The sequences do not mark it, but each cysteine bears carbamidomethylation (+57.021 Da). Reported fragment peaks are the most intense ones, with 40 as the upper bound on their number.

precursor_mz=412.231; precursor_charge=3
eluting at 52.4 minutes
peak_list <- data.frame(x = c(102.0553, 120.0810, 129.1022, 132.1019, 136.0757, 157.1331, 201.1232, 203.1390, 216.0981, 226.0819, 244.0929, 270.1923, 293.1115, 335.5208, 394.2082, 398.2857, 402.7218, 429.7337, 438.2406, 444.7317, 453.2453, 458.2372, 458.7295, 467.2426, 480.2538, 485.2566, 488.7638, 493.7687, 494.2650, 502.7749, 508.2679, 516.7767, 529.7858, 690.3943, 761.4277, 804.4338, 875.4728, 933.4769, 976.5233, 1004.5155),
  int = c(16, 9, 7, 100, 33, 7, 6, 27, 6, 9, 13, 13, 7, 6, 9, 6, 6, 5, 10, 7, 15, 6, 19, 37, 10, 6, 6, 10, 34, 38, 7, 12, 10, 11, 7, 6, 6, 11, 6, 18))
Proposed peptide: RLKYENEVAL 99%
Modifications: none; Monoisotopic mass: 1233.6717 Da; Cleavages seen: 7 of 9; From protein: Keratin, type I cytoskeletal 10 (KRT10, P13645); Position in protein: 235-244; Measured neutral mass: 1233.671 Da
Labelled peaks: 132.1019 (y1); 203.1390 (y2); 270.1923 (b2); 398.2857 (b3); 690.3943 (b5); 804.4338 (b6); 402.7218 (b6 2+); 933.4769 (b7); 467.2426 (b7 2+); 516.7767 (b8 2+); 394.2082 (b6-NH3 2+); 458.2372 (b7-H2O 2+); 458.7295 (b7-NH3 2+); 508.2679 (b8-NH3 2+); 216.0981 (internal EN-CO); 226.0819 (internal EN-H2O); 244.0929 (internal EN); 293.1115 (internal YE); 102.0553 (Imm-E); 136.0757 (Imm-Y)

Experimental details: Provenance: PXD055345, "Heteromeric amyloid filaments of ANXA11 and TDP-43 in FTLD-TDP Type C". The material is from Homo sapiens. Sample details: material: prefrontal cortex, sarkosyl-insoluble filament extract; clinical group: FTLD-TDP type C; extract: sarkosyl-insoluble, chymotrypsin digest; fraction: 1. Enzyme: chymotrypsin. Mass spectrometer Q Exactive Plus, fragmentation HCD.